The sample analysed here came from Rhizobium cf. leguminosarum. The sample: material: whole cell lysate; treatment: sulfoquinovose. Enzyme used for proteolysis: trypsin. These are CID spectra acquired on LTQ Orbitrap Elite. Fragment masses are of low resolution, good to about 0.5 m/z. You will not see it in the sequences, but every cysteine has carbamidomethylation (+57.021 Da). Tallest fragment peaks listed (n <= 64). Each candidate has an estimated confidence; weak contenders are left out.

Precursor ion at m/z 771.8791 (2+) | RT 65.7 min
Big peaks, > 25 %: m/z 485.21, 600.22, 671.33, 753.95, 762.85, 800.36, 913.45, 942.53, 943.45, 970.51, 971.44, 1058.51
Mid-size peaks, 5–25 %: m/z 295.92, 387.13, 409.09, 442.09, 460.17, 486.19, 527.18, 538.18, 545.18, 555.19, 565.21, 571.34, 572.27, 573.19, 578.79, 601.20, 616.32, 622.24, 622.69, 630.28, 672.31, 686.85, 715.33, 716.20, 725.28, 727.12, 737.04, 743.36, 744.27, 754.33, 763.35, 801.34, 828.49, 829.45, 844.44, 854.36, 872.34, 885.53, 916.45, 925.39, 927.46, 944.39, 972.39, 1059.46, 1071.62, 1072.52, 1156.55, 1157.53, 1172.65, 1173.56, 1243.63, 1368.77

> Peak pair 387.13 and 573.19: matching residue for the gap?
Gap of 186.06 observed, consistent with residue mass 186.08 for tryptophan (W).

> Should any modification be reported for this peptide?
No, nothing to report.

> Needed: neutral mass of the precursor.
1541.744 Da, calculated as (m/z − 1.00728) × 2.

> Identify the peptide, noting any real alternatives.
#1 GIESWGIEADPNVR (prob. 99%)

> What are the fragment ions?
mz,ion
387.13,b4
485.21,y4
486.19,y4 iso1
545.18,a5
555.19,b5-H2O
573.19,b5
578.79,y10(2+)
600.22,y5
601.20,y5 iso1
622.24,y11(2+)
630.28,b6
671.33,y6
672.31,y6 iso1
686.85,y12(2+)
715.33,a7
725.28,b7-H2O
743.36,b7
744.27,b7 iso1
762.85,parent-H2O(2+)
800.36,y7
801.34,y7 iso1
844.44,a8
854.36,b8-H2O
872.34,b8
913.45,y8
925.39,b9-H2O
970.51,y9
971.44,y9 iso1
1058.51,b10
1059.46,b10 iso1
1156.55,y10
1157.53,y10 iso1
1243.63,y11
1368.77,b13

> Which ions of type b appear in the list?
b4, b5, b6, b7, b8, b10 and b13.

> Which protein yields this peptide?
Methyltransferase type 11 (BMW22_17645, A0A1L3ZC84, Rhizobium leguminosarum), residues 135 to 148 (shared; other genes: 2).